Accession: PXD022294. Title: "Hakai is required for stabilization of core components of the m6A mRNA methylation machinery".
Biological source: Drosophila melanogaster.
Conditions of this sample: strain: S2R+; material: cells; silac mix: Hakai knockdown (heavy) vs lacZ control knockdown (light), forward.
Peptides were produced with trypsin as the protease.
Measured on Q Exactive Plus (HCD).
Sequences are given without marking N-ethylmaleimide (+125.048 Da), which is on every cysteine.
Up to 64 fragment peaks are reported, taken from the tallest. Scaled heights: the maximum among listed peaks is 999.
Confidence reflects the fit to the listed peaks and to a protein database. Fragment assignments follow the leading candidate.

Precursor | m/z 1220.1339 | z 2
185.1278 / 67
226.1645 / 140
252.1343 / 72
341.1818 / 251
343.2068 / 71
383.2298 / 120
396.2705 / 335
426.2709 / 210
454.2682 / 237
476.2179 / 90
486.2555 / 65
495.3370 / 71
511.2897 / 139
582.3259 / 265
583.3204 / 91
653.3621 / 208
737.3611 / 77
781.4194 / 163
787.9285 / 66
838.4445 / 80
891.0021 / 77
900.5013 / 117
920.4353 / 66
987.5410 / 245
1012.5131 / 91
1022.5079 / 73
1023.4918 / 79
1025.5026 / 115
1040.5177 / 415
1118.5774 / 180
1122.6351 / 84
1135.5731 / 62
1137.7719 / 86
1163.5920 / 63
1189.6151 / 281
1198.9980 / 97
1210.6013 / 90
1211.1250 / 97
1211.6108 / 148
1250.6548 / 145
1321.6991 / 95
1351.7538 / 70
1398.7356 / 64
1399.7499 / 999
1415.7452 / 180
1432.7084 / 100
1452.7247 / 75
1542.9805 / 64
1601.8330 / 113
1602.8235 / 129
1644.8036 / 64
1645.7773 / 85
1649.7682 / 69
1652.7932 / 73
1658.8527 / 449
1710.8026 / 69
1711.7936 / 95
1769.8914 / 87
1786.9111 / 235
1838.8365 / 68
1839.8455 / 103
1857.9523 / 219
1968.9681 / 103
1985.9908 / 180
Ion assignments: 226.16 [y2 +AK(+8)], 396.27 [y4 +GI], 495.34 [y5 +V], 900.50 [y9], 987.54 [y10 +S], 1118.58 [y11 +M], 1189.62 [y12 +A], 1399.75 [y14 +PI], 1601.83 [y15 +W(ox)], 1658.85 [y16 +G], 1786.91 [y17 +Q], 1857.95 [y18 +A], 1985.99 [y19 +Q], 341.18 [b4], 454.27 [b5 +I], 582.33 [b6 +Q], 653.36 [b7 +A], 781.42 [b8 +Q], 838.44 [b9 +G], 1040.52 [b10 +W(ox)], 1250.65 [b12 +PI], 1321.70 [b13 +A], 1452.72 [b14 +M], 1769.89 [y17-NH3], 1968.97 [y19-NH3], 252.13 [b3-H2O], 1022.51 [b10-H2O], 1023.49 [b10-NH3], 426.27 [a5], 1211.13 [parent-H2O²⁺], 1211.61 [parent-NH3²⁺], 185.13 [int AI], 383.23 [int PTAI], 511.29 [int PTAIQ], 1602.82 [y15 isotope]
Proposed sequence: APTAIQAQGW(ox)PIAMSGSNFVGIAK(+8) (confidence 99%)
Modified residues: oxidation on W10 and a heavy SILAC label on K24
Theoretical neutral mass: 2438.2508 Da
Precursor mass error: +1.0 ppm
Share of listed intensity explained: 74%